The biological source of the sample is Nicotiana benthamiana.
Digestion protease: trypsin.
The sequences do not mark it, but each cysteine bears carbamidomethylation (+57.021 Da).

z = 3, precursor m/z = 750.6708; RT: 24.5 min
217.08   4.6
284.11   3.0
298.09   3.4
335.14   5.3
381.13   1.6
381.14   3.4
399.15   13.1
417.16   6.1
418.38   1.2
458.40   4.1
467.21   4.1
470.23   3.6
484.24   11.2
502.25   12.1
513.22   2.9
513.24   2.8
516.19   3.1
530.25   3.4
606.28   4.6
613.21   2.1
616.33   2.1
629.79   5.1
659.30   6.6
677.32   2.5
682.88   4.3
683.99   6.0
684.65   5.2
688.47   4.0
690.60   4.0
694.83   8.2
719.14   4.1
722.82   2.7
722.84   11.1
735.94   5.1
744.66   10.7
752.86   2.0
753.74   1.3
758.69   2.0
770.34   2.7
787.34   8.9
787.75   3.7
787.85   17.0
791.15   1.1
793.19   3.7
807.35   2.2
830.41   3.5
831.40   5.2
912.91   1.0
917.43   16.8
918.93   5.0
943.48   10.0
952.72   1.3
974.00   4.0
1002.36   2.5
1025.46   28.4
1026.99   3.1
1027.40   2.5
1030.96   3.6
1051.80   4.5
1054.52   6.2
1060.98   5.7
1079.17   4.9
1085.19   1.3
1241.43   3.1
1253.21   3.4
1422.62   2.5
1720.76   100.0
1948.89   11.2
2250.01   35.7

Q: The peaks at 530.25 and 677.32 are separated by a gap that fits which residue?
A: The separation is 147.07, consistent with phenylalanine (F) at residue mass 147.07.

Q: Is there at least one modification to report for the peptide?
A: Yes, the peptide carries deamidation on N17.

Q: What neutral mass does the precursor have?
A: That works out to 2248.991 Da: (m/z − 1.00728) × 3.

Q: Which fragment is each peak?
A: 830.41 -> y7, 943.48 -> y8, 629.79 -> y11++, 722.82 -> y13++, 787.34 -> y14++, 1720.76 -> y15, 917.43 -> y16++, 1948.89 -> y17, 1025.46 -> y18++, 1060.98 -> y19++, 417.16 -> b4, 530.25 -> b5, 677.32 -> b6, 399.15 -> b4-H2O, 659.30 -> b6-H2O, 502.25 -> a5, 744.66 -> p-H2O+++, 2250.01 -> p, 470.23 -> int PKEN[Deamidated]

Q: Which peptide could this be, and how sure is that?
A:
1. EATDIFEGEEADLPKEN[Deamidated]GER (90%)